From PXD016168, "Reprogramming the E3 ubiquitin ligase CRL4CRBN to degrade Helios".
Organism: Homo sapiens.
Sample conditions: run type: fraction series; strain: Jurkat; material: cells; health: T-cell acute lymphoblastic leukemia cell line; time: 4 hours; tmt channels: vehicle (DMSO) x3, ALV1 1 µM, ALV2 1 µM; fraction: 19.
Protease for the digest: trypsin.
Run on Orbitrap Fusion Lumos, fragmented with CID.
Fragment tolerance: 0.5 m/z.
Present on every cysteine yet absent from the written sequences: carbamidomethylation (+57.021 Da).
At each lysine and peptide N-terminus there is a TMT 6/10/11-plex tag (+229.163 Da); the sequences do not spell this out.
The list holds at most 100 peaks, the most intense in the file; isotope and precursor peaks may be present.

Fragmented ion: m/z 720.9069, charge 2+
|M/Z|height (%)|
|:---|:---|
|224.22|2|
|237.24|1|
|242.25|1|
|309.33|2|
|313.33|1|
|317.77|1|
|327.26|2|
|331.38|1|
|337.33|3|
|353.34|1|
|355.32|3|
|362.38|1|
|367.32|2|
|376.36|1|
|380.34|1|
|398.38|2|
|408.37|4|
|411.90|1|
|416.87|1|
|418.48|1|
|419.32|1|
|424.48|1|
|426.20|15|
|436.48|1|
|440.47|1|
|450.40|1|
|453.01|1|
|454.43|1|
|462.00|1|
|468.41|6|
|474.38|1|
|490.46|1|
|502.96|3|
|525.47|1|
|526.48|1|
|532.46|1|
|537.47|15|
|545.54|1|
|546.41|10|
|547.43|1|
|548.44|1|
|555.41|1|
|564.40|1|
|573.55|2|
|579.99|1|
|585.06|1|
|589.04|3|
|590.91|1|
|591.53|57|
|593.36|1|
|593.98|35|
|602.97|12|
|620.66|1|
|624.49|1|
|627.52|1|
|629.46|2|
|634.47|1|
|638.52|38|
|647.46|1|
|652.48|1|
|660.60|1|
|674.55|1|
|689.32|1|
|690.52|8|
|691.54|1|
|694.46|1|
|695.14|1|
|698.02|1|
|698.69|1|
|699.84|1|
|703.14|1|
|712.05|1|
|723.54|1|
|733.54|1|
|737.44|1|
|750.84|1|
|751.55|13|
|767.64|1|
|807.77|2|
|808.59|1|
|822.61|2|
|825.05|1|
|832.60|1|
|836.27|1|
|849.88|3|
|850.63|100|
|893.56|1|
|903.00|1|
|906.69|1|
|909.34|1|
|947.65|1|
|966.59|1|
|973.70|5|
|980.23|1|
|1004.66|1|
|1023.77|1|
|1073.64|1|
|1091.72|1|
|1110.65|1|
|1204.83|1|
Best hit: THPSVVPGSIAF
ID confidence: confident
Also possible: none found
Formula: C64[13C]4H106N15[15N]O18
Theoretical neutral mass: 1439.7976 Da
Precursor error: +1.2 ppm
Protein: Vesicle-fusing ATPase (NSF, P46459)
Location: 51-62
Measured neutral mass: 1439.799 Da
Cleavage: one end was not made by the enzyme
Residues the ladder does not order: T1-H2, P3-V5, P7-G8
Peak annotations:
| m/z | ion |
|---|---|
| 426.20 | b6++ |
| 468.41 | b2 |
| 502.96 | b8++ |
| 537.47 | a3 |
| 546.41 | b9++ |
| 591.53 | y6 |
| 593.98 | b10-H2O++ |
| 602.97 | b10++ |
| 638.52 | b11++ |
| 690.52 | y7 |
| 691.54 | y7 13C |
| 751.55 | b5 |
| 822.61 | a6 |
| 850.63 | b6 |
| 973.70 | y10 |